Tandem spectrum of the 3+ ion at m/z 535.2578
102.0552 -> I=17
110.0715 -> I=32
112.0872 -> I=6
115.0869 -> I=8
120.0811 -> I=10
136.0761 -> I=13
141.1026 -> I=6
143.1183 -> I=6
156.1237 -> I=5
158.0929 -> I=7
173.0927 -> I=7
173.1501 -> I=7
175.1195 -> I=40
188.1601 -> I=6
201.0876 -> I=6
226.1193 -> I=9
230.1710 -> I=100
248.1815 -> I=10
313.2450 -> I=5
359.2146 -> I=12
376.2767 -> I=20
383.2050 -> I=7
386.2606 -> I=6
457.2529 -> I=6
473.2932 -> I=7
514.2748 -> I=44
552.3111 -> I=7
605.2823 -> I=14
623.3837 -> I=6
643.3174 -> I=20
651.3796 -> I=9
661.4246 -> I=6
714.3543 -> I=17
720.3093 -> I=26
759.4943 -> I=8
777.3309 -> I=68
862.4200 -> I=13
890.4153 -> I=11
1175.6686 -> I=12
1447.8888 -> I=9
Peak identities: imm E at 102.0552, imm R-NH3 at 112.0872, y1-NH3 at 158.0929, int. AE-CO at 173.0927, y1 at 175.1195, int. AE at 201.0876, int. PQ at 226.1193, tag ion at 230.1710, b1 at 359.2146, y3-NH3 at 383.2050, y4 at 457.2529, y5 at 514.2748, b3 at 605.2823, y6 at 643.3174, y7 at 714.3543, b4 at 720.3093, b5 at 777.3309, a6 at 862.4200, b6 at 890.4153
Putative peptide: [TMT6plex]-EMDDGLAEGGPQR (confidence 0.99)
Mods: a TMT 6/10/11-plex tag on the N-terminus; Precursor mass error: +0.3 ppm; Share of listed intensity explained: 68%; Cleavages seen: 9 of 12; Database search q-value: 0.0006; Taxon: Homo sapiens; Observed mass: 1602.752 Da; Order taken from the database: M2-D3, G10-Q12

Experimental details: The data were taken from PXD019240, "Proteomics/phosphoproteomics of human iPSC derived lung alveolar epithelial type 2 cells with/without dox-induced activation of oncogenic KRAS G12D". Source organism: Homo sapiens. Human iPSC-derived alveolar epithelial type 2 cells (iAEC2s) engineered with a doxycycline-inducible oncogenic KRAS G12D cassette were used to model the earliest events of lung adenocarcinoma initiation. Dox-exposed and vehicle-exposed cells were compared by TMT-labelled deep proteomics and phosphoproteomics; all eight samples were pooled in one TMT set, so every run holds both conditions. Sample details: strain: iPSC line with NKX2-1 GFP and SFTPC tdTomato reporters; material: iPSC-derived alveolar epithelial type 2 cells; genotype: doxycycline-inducible KRAS G12D in AAVS1; extract: whole proteome; tmt mix: doxycycline vs vehicle. Digestion: trypsin. For these measurements the instrument was Q Exactive HF-X. Fragment peaks have been charge-reduced to 1+ wherever their charge could be determined.